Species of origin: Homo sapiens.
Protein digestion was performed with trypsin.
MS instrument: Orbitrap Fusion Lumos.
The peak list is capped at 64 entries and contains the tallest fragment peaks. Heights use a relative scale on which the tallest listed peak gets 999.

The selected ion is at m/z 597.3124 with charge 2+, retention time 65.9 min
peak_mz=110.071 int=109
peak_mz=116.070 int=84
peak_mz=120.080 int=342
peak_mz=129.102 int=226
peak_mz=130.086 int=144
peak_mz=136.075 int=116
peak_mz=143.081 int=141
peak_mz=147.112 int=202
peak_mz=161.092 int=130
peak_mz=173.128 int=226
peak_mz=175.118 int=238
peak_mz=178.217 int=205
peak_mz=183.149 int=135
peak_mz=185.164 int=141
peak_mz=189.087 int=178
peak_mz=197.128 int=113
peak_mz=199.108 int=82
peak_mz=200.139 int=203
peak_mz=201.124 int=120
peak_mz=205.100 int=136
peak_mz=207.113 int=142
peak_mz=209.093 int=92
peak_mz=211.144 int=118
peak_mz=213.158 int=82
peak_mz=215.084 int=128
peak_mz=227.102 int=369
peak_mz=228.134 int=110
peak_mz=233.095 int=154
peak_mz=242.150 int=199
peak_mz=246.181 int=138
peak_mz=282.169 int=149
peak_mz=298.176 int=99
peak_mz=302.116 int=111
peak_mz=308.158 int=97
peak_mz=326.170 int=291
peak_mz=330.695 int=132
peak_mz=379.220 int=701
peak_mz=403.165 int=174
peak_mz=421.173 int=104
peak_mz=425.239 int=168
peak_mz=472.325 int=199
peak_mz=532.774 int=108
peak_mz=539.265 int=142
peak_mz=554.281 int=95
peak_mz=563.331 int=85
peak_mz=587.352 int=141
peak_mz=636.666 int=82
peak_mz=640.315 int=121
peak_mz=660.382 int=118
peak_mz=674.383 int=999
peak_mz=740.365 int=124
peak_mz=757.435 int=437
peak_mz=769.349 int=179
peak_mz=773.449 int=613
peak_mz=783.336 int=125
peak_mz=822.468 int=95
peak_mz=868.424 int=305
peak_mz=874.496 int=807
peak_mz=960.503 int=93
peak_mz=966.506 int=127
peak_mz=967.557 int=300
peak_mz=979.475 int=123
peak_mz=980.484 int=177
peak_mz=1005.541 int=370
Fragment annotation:
y(1) +R	175.118
y(4) +AIL	472.325
y(5) +D	587.352
y(6) +S	674.383
y(7) +V	773.449
y(8) +T	874.496
y(9) +M	1005.541
b(2) +ST	189.087
b(4) +MT	421.173
b(3)-H2O	302.116
b(4)-H2O	403.165
a(2)	161.092
Call: STMTVSDAILR
Match confidence: very high
Precursor mass error: -1.6 ppm | Matched intensity: 32% | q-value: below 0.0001 | From protein: Sorting nexin-11 (SNX11, Q9Y5W9) | Precursor neutral mass: 1192.610 Da